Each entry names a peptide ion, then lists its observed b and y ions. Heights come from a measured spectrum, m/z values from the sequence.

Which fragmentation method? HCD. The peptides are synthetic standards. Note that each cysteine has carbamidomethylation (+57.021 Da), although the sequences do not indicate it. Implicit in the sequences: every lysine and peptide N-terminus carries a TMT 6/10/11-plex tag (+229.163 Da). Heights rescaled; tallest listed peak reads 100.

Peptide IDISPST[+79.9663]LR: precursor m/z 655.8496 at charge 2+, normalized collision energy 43
175.119	62	y1
288.203	36	y2
343.254	45	b1
458.281	100	b2
571.365	33	b3
658.397	59	b4
755.450	14	b5
842.482	2	b6

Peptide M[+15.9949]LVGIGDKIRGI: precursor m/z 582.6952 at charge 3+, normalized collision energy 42
132.102	3	y1
189.123	6	y2
345.224	11	y3
377.206	15	b1
408.287	100	y5^2
458.309	8	y4
465.800	6	y6^2
490.290	11	b2
494.311	10	y7^2
550.853	8	y8^2
579.364	26	y9^2
589.358	5	b3
628.898	37	y10^2
644.889	5	b8^2
646.380	13	b4
685.440	30	y11^2
701.431	2	b9^2
759.464	3	b5
815.566	8	y5
930.593	2	y6
987.615	16	y7
1100.699	6	y8
1157.720	21	y9
1256.789	8	y10

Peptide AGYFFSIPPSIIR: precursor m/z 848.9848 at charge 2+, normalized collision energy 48
175.119	91	y1
288.203	16	y2
301.207	63	b1
358.229	87	b2
401.287	7	y3
488.319	4	y4
521.292	100	b3
585.372	12	y5
668.361	89	b4
682.425	45	y6
795.509	6	y7
815.429	42	b5
882.541	5	y8
902.461	32	b6
1015.545	3	b7
1029.609	4	y9
1176.678	3	y10

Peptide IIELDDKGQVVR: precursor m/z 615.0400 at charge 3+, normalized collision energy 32
175.119	50	y1
343.254	25	b1
458.301	100	y6^2
515.814	100	y7^2
629.869	25	y9^2
735.932	50	b9^2
750.933	25	y11^2
785.466	25	b10^2
813.492	25	b5
835.000	50	b11^2
928.519	50	b6

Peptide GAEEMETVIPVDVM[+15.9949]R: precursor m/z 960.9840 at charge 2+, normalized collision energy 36
175.119	60	y1
287.192	25	b1
322.154	2	y2
358.229	47	b2
421.223	37	y3
487.271	60	b3
616.314	74	b4
732.371	12	y6
747.354	40	b5
845.455	4	y7
876.397	60	b6
977.445	86	b7
1076.513	100	b8
1189.597	93	b9
1500.745	9	b12

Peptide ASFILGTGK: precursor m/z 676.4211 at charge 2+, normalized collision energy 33
301.207	60	b1
376.276	16	y1
388.239	42	b2
433.297	34	y2
534.345	22	y3
535.308	63	b3
591.366	100	y4
648.392	77	b4
704.450	77	y5
761.476	43	b5
817.534	22	y6
818.497	15	b6
919.545	7	b7
964.603	11	y7
976.567	3	b8
1051.635	21	y8

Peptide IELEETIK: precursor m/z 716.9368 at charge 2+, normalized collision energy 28
343.254	98	b1
376.276	100	y1
472.297	88	b2
489.360	37	y2
585.381	49	b3
590.407	65	y3
714.424	69	b4
719.450	67	y4
843.466	38	b5
848.493	62	y5
944.514	40	b6
961.577	64	y6
1057.598	36	b7
1090.619	90	y7